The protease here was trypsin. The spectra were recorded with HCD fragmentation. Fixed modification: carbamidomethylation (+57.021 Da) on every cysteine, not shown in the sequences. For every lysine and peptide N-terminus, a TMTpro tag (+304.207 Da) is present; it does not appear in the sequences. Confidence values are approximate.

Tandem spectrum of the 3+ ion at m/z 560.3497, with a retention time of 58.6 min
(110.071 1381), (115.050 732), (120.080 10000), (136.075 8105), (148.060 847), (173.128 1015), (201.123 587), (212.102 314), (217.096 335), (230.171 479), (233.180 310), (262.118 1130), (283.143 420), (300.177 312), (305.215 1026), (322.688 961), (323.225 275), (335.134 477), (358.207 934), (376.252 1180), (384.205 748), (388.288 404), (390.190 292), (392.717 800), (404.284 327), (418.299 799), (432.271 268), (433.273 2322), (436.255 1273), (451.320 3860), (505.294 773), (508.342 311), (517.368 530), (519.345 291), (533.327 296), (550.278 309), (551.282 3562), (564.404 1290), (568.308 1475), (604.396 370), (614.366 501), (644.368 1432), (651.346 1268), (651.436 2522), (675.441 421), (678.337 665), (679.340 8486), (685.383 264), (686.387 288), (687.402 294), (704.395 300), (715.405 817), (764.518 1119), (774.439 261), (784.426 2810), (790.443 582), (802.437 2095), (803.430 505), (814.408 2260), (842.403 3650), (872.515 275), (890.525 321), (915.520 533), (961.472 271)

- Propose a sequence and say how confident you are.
  AGPNASIISLK
Conf.: near certain
Lower-ranked matches: -

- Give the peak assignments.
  {"451.32": "y1+", "564.40": "y2+", "651.44": "y3+", "764.52": "y4+", "376.25": "b1+", "433.27": "b2+", "644.37": "b4+", "715.41": "b5+", "802.44": "b6+", "915.52": "b7+", "784.43": "b6-H2O+", "774.44": "a6+", "305.22": "tag ion"}

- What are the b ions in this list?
  b1, b2, b4, b5, b6 and b7.

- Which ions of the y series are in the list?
  y1, y2, y3 and y4.

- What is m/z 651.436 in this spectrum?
  Identity of m/z 651.436: y3+ - the last 3 residues (SLK), charge 1+.